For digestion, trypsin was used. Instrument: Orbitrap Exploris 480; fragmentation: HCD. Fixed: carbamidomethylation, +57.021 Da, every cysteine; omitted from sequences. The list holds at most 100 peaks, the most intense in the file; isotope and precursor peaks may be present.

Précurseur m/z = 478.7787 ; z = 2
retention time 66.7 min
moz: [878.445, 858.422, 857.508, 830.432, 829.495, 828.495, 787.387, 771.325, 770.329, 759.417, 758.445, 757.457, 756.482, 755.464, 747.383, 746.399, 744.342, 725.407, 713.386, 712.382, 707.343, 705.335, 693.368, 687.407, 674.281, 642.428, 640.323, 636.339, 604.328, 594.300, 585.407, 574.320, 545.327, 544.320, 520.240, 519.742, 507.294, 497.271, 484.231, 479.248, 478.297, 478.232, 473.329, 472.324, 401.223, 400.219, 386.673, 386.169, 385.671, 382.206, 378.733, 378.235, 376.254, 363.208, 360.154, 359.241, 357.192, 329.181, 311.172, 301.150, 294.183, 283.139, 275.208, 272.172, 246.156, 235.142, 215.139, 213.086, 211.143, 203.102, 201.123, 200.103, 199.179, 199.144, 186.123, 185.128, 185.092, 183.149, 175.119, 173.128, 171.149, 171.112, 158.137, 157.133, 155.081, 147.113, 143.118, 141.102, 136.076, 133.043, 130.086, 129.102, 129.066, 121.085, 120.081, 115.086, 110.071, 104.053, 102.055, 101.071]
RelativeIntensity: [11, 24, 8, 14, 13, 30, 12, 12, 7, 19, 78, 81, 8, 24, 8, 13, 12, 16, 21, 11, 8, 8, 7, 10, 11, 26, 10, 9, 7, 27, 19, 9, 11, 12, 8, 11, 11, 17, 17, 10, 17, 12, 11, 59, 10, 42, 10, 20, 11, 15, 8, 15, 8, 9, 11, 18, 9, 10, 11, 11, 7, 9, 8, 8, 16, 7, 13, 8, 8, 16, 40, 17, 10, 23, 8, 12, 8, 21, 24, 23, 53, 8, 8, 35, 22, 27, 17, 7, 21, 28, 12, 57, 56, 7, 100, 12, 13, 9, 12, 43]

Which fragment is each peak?
  175.119 y1+
  246.156 y2+
  359.241 y3+
  472.324 y4+
  585.407 y5+
  642.428 y6+
  757.457 y7+
  828.495 y8+
  129.066 b2+
  200.103 b3+
  101.071 a2+
  473.329 y4+ iso1
  829.495 y8+ iso1

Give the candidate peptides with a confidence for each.
GAAN(+0.98)GILIAR, 99%

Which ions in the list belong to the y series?
y1, y2, y3, y4, y5, y6, y7 and y8.

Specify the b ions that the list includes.
b2 and b3.

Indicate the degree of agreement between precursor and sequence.
The theoretical m/z is 478.7798, which gives an error of -2.3 ppm.

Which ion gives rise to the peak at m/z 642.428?
m/z 642.428 is y6+: the last 6 residues (GILIAR), charge 1+.